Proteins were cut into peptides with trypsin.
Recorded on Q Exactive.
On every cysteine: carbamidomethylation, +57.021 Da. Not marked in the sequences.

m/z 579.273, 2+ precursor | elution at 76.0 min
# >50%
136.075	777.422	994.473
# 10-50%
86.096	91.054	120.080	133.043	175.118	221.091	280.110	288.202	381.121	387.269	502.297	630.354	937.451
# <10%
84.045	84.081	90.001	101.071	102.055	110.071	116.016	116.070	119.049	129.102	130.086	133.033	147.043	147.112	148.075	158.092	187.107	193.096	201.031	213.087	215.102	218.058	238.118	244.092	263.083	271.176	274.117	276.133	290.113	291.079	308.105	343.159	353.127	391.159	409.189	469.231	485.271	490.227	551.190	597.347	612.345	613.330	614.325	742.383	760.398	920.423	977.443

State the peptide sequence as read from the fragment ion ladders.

Converting the precursor at m/z 579.273 (2+) to neutral mass gives 1156.531 Da.

y ladder, read from the C-terminal end, beginning with water plus a proton (19.018):
y1 175.118: +156.100 = R
y2 288.202: +113.084 = L/I
y3 387.269: +99.067 = V
y4 502.297: +115.028 = D
y5 630.354: +128.057 = Q
y6 777.422: +147.068 = F
y7 937.451: +160.029 = C(+57.02)
y8 994.473: +57.022 = G
Remainder from the last y ion to MH+: 163.07 = Y

We read the b series from the N-terminus, starting from a proton (1.007):
b2 221.091: +220.084 = a gap that could be G + Y
b3 381.121: +160.030 = C(+57.02)

This spectrum was matched to YGCFQDVIR, which has a computed mass of 1156.534 Da. These steps cannot tell L from I.

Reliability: 99%
Annotated peaks:
Y immonium 136.075
y(8) 994.473
y(6) 777.422
C(cam) immonium 133.043
y(5) 630.354
y(4) 502.297
y(1) 175.118
y(7) 937.451
y(3) 387.269
F immonium 120.080
internal-CF-CO 280.110
L/I immonium 86.096
b(3) 381.121
b(2) 221.091
y(2) 288.202
y(5)-NH3 613.330
a(2) 193.096
a(3) 353.127
internal-GC 218.058
y(2)-NH3 271.176
internal-FQ 276.133
internal-CF 308.105
internal-FQD 391.159
y(5)-H2O 612.345
Q-NH3 immonium 84.045
y(8)-NH3 977.443
y(7)-NH3 920.423
Q immonium 101.071
internal-QDV 343.159
y(1)-NH3 158.092
y(4)-NH3 485.271
y(6)-NH3 760.398
y(7)++ 469.231
internal-DV-CO 187.107
internal-CFQD 551.190
internal-FQDV 490.227
internal-QD 244.092
internal-DV 215.102